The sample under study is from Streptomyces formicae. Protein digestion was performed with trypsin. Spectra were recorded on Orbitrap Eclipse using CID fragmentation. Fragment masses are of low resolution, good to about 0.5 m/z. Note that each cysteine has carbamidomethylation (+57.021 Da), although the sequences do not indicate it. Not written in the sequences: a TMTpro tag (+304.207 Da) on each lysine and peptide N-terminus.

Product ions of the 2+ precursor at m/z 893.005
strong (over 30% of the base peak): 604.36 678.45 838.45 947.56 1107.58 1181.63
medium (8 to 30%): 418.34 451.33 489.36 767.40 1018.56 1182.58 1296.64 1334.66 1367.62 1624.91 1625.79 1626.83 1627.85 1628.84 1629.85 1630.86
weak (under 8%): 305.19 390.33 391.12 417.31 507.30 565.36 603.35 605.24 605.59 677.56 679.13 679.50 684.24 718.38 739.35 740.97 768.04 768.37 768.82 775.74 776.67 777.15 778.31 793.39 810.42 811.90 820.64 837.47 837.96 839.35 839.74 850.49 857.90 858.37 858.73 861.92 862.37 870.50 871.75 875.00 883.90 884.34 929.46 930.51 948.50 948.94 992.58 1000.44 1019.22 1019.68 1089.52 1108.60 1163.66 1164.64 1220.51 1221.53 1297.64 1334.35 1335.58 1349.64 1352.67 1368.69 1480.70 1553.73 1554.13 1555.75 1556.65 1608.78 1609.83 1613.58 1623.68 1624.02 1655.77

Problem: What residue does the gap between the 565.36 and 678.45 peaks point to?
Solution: gap=113.09; residue=leucine or isoleucine (L/I); residue mass=113.08

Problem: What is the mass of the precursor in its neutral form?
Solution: 1783.995 Da, where the mass equals 2 times (m/z − 1.00728).

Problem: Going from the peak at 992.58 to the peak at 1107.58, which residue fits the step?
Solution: A difference of 115.00 is observed; it matches aspartate (D), residue mass 115.03.

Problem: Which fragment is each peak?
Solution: 451.33 (y(1) +K), 565.36 (y(2) +N), 678.45 (y(3) +L), 793.39 (y(4) +D), 850.49 (y(5) +G), 947.56 (y(6) +P), 1018.56 (y(7) +A), 1181.63 (y(8) +Y), 1296.64 (y(9) +D), 1367.62 (y(10) +A), 418.34 (b(1) +L), 489.36 (b(2) +A), 604.36 (b(3) +D), 767.40 (b(4) +Y), 838.45 (b(5) +A), 992.58 (b(7) +PG), 1107.58 (b(8) +D), 1220.51 (b(9) +L), 1334.66 (b(10) +N), 929.46 (y(6)-H2O), 930.51 (y(6)-NH3), 1164.64 (y(8)-NH3), 390.33 (a(1)), 810.42 (a(5)), 883.90 (parent-H2O++), 605.24 (b(3) iso1), 839.35 (b(5) iso1), 948.50 (y(6) iso1), 1108.60 (b(8) iso1), 1182.58 (y(8) iso1), 1221.53 (b(9) iso1), 1297.64 (y(9) iso1), 1335.58 (b(10) iso1), 1368.69 (y(10) iso1)

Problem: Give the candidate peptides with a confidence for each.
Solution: {"LADYAPGDLNK": "99%"}

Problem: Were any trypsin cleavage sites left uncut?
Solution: No site was missed.

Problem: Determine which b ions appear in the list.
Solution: b1, b2, b3, b4, b5, b7, b8, b9 and b10.

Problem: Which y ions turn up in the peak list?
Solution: y1, y2, y3, y4, y5, y6, y7, y8, y9 and y10.

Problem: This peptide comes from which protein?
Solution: Omega-amino acid--pyruvate aminotransferase (KY5_5809c, A0A291QH32), residues 103 to 113.